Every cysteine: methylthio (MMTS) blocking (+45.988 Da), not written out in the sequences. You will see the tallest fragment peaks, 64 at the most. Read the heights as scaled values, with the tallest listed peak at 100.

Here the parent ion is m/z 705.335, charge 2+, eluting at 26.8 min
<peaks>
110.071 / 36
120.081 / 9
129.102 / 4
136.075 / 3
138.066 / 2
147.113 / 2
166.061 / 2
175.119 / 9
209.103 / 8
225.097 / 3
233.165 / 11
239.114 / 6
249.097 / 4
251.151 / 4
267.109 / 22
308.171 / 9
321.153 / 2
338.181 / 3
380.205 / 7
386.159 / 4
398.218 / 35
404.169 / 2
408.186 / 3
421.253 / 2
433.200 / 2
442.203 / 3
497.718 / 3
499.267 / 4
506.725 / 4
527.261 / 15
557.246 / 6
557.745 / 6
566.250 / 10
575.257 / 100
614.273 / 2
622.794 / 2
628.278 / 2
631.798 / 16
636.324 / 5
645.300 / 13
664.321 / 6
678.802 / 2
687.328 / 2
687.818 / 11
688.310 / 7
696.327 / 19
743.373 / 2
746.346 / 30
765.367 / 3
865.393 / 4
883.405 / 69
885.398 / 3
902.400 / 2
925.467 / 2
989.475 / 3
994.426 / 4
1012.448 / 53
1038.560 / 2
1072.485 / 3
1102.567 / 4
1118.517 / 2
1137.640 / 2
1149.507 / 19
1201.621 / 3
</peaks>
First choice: FLHEHTSGYYR (confidence 0.99)
Calculated mass: 1408.6524 Da
Intensity explained: 84%
Cleavages seen: 8 of 10
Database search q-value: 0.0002
Measured neutral mass: 1408.655 Da
Ion assignments: y1 = 175.119 | y2 = 338.181 | y5 = 645.300 | y6 = 746.346 | y7 = 883.405 | y7(2+) = 442.203 | y8 = 1012.448 | y8(2+) = 506.725 | y9 = 1149.507 | y9(2+) = 575.257 | y10(2+) = 631.798 | b3 = 398.218 | b4 = 527.261 | b5 = 664.321 | b6 = 765.367 | b9 = 1072.485 | y2-NH3 = 321.153 | y5-NH3 = 628.278 | y7-H2O = 865.393 | y7-H2O(2+) = 433.200 | y8-H2O(2+) = 497.718 | y9-H2O(2+) = 566.250 | y10-H2O(2+) = 622.794 | b3-H2O = 380.205 | a2 = 233.165 | a4 = 499.267 | a5 = 636.324 | prec-H2O(2+) = 696.327 | internal-HT = 239.114 | internal-HE-H2O = 249.097 | internal-LH = 251.151 | internal-HE = 267.109 | internal-HEH-H2O = 386.159 | internal-HEH = 404.169 | immonium H = 110.071 | immonium F = 120.081 | immonium Y = 136.075

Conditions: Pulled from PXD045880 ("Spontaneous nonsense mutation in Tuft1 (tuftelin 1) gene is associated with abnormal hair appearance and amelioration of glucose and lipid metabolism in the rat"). Biological source: Rattus norvegicus. Experimental condition: strain: BXH6 recombinant inbred; material: liver; genotype: wild type. Protease used: trypsin. Tandem mass spectra were obtained on Orbitrap Exploris 480 by means of HCD fragmentation.